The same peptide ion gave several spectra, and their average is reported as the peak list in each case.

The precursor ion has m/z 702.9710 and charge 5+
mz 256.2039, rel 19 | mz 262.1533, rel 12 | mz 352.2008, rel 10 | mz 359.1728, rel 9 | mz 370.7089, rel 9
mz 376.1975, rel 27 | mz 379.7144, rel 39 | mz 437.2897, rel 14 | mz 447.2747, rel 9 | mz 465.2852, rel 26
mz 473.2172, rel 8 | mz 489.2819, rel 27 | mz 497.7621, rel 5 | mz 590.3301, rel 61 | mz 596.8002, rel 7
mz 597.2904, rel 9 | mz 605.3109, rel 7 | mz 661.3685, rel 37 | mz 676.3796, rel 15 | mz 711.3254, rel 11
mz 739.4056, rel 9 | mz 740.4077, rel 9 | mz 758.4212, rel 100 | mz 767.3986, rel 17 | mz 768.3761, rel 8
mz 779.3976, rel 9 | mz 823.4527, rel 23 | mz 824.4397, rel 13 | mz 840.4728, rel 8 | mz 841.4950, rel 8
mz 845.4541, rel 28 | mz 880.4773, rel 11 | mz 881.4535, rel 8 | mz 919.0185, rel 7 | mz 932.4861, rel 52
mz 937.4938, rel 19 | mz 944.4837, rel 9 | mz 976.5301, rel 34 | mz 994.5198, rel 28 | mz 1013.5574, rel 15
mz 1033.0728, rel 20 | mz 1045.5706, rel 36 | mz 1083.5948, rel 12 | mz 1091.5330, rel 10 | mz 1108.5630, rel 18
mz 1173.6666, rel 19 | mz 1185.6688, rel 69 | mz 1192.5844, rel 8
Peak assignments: 262.1533 is y2, 352.2008 is int ITH, 359.1728 is y3-17, 370.7089 is y7-18^2+, 376.1975 is y3, 379.7144 is y7^2+, 465.2852 is int IITH, 489.2819 is y4, 590.3301 is y5, 661.3685 is y6, 740.4077 is y7-18, 758.4212 is y7, 845.4541 is y8, 932.4861 is y9, 1045.5706 is y10, 1173.6666 is y11
Suggested sequence: AKIITHPNFN(deam)GN(deam)TLDNDIMLIKLSSPATLNSR
Confidence: very low, 30%
Other contenders: AKIITHPNFN(deam)GNTLDN(deam)DIMLIKLSSPATLNSR, very low, 20%; AKIITHPN(deam)FN(deam)GNTLDNDIMLIKLSSPATLNSR, very low, 20%; AKIITHPN(deam)FNGN(deam)TLDNDIMLIKLSSPATLNSR, very low, 5%; something unlisted, very low, 25%
The site of the modification is ambiguous.

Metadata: The sample derives from Escherichia coli. Tandem mass spectra were obtained by HCD.